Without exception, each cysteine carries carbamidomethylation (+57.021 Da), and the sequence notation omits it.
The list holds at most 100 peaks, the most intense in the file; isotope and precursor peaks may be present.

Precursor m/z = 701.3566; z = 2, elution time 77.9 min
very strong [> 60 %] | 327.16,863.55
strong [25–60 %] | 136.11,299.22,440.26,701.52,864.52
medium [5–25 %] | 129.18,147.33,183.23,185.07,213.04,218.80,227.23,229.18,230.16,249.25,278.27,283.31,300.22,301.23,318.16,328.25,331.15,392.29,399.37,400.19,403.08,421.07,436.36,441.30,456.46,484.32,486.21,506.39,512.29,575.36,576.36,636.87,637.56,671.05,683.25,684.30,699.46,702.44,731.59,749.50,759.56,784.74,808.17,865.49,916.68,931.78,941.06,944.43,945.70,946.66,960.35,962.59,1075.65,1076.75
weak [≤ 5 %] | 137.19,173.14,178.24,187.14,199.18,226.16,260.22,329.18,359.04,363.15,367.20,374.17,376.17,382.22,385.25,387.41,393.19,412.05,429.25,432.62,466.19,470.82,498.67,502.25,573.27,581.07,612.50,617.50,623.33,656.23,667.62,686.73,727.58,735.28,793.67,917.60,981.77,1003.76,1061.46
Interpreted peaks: 318.16 is y3 +GNK, 637.56 is y6 +TAF, 863.55 is y8 +PE, 962.59 is y9 +V, 1075.65 is y10 +L, 327.16 is b2 +YY, 440.26 is b3 +L, 129.18 is y1-H2O, 299.22 is a2, 441.30 is b3 M+1, 864.52 is y8 M+1, 1076.75 is y10 M+1
Best candidate: YYLVPETAFGNK [near certain]
Modifications: none; Precursor mass error: +0.7 ppm; Explained intensity: 41%; Bonds covered: 5 of 11; Precursor neutral mass: 1400.699 Da

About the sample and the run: Cleavage enzyme: trypsin. The peptide ions were fragmented by HCD. Fragments were measured at unit resolution, so match them within 0.5 m/z.